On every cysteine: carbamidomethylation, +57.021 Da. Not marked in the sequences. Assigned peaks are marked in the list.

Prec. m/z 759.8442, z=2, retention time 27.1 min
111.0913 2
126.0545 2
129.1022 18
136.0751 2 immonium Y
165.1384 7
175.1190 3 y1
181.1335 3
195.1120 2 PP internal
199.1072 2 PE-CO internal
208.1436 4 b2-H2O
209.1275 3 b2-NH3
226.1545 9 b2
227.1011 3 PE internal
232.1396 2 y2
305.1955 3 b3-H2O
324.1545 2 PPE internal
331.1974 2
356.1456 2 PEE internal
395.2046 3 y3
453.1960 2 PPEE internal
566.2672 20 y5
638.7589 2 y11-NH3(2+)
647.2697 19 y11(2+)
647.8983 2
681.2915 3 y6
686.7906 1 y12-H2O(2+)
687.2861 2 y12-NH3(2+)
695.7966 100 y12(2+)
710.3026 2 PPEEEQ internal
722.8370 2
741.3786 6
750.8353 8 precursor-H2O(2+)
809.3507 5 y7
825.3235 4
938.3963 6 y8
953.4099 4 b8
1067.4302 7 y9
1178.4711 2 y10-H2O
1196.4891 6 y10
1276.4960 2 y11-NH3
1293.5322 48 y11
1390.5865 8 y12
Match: KPPEEEQDGNYGR
P(correct): 99%
Modifications: none; Error: -0.5 ppm; Intensity explained: 86%; Protein match: Sciellin (Scel, Q9EQG3); Position in protein: 47-59; Residues whose order the peaks leave open: G9-N10

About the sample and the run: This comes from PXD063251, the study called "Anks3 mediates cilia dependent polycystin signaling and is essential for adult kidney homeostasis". Species of origin: Mus musculus. The study asks how Anks3 mediates cilia-dependent polycystin signaling in the kidney. Anks3 was immunoprecipitated from primary kidney cell cultures of an inducible Pkd1 conditional mouse line, with (Pkd1 knockout) or without (wild type) in vitro doxycycline induction, three mice each. The Anks3 interactors and phosphorylation changes were compared by label-free proteomics. Digestion enzyme: trypsin. Instrument | Q Exactive Plus.